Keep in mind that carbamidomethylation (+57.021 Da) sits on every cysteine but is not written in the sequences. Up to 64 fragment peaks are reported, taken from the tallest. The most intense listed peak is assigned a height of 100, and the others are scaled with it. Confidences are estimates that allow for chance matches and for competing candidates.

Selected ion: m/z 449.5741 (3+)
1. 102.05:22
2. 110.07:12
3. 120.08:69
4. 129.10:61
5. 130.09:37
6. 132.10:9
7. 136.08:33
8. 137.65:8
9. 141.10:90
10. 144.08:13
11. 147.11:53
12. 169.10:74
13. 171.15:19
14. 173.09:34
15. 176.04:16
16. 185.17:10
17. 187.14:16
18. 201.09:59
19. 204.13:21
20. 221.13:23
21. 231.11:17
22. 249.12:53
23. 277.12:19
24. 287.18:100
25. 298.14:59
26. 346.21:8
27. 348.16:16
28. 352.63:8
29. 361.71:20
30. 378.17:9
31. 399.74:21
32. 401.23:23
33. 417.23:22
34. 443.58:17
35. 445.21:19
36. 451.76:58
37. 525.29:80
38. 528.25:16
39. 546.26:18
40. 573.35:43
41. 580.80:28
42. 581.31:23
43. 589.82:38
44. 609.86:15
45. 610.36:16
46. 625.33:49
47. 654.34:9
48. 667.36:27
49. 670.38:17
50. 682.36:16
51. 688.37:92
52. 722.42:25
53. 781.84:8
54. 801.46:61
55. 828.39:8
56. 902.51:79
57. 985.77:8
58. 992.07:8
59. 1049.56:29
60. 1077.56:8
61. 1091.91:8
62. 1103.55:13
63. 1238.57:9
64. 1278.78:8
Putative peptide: PAEFTIDARAAGK
ID confidence: 99%
Modified residues: none
Monoisotopic mass: 1345.6990 Da
Explained intensity: 79%
Source protein: Filamin-C (FLNC, Q14315)
Stretches of unproven order: A8-R9
Matched peaks:
* 147.11 = y(1)
* 204.13 = y(2)
* 346.21 = y(4)
* 573.35 = y(6)
* 287.18 = y(6)++
* 688.37 = y(7)
* 801.46 = y(8)
* 401.23 = y(8)++
* 902.51 = y(9)
* 451.76 = y(9)++
* 1049.56 = y(10)
* 525.29 = y(10)++
* 589.82 = y(11)++
* 625.33 = y(12)++
* 417.23 = y(12)+++
* 169.10 = b(2)
* 298.14 = b(3)
* 445.21 = b(4)
* 546.26 = b(5)
* 129.10 = y(1)-H2O
* 130.09 = y(1)-NH3
* 670.38 = y(7)-H2O
* 580.80 = y(11)-H2O++
* 528.25 = b(5)-H2O
* 141.10 = a(2)
* 443.58 = parent-H2O+++
* 173.09 = int. AE-CO
* 201.09 = int. AE
* 221.13 = int. FT-CO
* 231.11 = int. FT-H2O
* 249.12 = int. FT
* 277.12 = int. EF
* 348.16 = int. AEF
* 378.17 = int. EFT
* 102.05 = imm E
* 120.08 = imm F

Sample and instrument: The material is from Homo sapiens. Proteins were subjected to digestion with trypsin. The experiment used HCD for fragmentation.